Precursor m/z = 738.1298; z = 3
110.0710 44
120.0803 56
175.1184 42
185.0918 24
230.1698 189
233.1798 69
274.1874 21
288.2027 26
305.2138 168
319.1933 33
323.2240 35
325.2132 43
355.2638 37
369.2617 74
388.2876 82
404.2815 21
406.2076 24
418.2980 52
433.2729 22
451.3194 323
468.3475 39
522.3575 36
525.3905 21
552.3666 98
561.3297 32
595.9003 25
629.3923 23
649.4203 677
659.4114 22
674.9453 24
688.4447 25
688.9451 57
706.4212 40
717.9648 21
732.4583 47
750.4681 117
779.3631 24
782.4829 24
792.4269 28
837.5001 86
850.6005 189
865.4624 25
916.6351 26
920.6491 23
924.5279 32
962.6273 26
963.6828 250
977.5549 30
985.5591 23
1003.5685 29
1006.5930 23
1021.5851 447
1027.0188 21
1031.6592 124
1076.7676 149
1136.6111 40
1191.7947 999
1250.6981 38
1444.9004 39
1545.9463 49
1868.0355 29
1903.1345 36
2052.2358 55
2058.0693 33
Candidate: (+304.21)-K(+304.21)LLLDPSSTPTK(+304.21)
Estimated confidence: 0.99
PTMs: a TMTpro tag on the N-terminus, a TMTpro tag on K1 and a TMTpro tag on K12
Elemental formula: C82[13C]21H177N17[15N]6O28
Calculated monoisotopic mass: 2211.3660 Da
Matched intensity: 70%
Cleavages seen: 11 of 11
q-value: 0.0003
Protein match: Ragulator complex protein LAMTOR1 (Lamtor1, Q9CQ22)
Location: 20-31
Peak assignments:
110.0710 44 none
120.0803 56 none
175.1184 42 none
185.0918 24 internal PS
230.1698 189 none
233.1798 69 none
274.1874 21 none
288.2027 26 none
305.2138 168 tag ion
319.1933 33 none
323.2240 35 none
325.2132 43 y3++
355.2638 37 none
369.2617 74 b1++
388.2876 82 none
404.2815 21 none
406.2076 24 none
418.2980 52 none
433.2729 22 none
451.3194 323 y1+
468.3475 39 none
522.3575 36 none
525.3905 21 none
552.3666 98 y2+
561.3297 32 none
595.9003 25 none
629.3923 23 none
649.4203 677 y3+
659.4114 22 none
674.9453 24 none
688.4447 25 b7++
688.9451 57 none
706.4212 40 none
717.9648 21 none
732.4583 47 parent-NH3+++
750.4681 117 y4+
779.3631 24 none
782.4829 24 b9++
792.4269 28 none
837.5001 86 y5+
850.6005 189 b2+
865.4624 25 none
916.6351 26 none
920.6491 23 none
924.5279 32 y6+
962.6273 26 none
963.6828 250 b3+
977.5549 30 none
985.5591 23 none
1003.5685 29 y7-H2O+
1006.5930 23 none
1021.5851 447 y7+
1027.0188 21 none
1031.6592 124 none
1076.7676 149 b4+
1136.6111 40 y8+
1191.7947 999 b5+
1250.6981 38 none
1444.9004 39 b8-H2O+
1545.9463 49 b9-H2O+
1868.0355 29 none
1903.1345 36 none
2052.2358 55 none
2058.0693 33 none

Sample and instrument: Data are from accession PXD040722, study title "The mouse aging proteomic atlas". The sample comes from Mus musculus. Sample details: strain: C57BL/6J; genotype: wild type; mixed in run: ages 6, 15, 24 and 30 months. Peptides were produced with trypsin as the protease. The mass spectrometer was Orbitrap Fusion Lumos.